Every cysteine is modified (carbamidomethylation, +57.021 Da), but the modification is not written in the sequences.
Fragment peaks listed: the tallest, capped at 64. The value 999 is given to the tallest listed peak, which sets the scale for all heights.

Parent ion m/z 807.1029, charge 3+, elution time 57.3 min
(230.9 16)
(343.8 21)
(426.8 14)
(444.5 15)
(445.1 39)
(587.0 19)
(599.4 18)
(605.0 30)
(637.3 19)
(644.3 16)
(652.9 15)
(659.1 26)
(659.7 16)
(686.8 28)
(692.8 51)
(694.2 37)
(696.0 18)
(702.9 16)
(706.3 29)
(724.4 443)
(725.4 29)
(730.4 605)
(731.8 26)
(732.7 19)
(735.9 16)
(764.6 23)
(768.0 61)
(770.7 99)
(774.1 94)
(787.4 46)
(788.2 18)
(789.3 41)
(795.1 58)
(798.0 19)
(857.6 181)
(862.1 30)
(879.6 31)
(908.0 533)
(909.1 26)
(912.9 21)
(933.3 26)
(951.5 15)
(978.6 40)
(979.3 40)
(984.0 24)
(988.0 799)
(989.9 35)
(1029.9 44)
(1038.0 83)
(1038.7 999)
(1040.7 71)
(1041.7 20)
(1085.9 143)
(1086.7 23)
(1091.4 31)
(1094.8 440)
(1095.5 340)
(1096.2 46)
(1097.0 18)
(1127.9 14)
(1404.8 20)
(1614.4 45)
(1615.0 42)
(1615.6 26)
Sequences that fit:
1) VMLTCTVPLAEILVDFNDKLK [0.99]
PTMs: only the fixed ones | Formula: C109H183N25O32S2 | Monoisotopic mass: 2418.2902 Da | Mass error: -1.4 ppm | Matched intensity: 66% | Cleavages seen: 12 of 20 | Organism: Akkermansia muciniphila | Order not shown by the fragments: P8-L9, A10-I12, F16-K21
Fragment assignments:
- 445.1: b4
- 692.8: y18+++
- 706.3: b6
- 730.4: y19+++
- 764.6: y6
- 770.7: b14++
- 774.1: y20+++
- 787.4: b7-H2O
- 857.6: y15++
- 879.6: y7
- 908.0: y16++
- 978.6: y8
- 979.3: y17-H2O++
- 988.0: y17++
- 1038.7: y18++
- 1091.4: y9
- 1094.8: y19++
- 1404.8: y12
- 1615.0: y14

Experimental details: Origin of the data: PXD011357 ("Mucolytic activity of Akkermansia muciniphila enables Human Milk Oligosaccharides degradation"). Organism(s): Akkermansia muciniphila ATCC BAA-835. Conditions of this sample: strain: Muc T (ATCC BAA-835); material: cells; genotype: wild type; medium: basal medium with 0.5% purified mucin; time: 15 h. Enzyme used for proteolysis: trypsin. Instrument used: LTQ Orbitrap. Fragmentation used: CID. The fragment scans are low resolution (about ±0.5 m/z).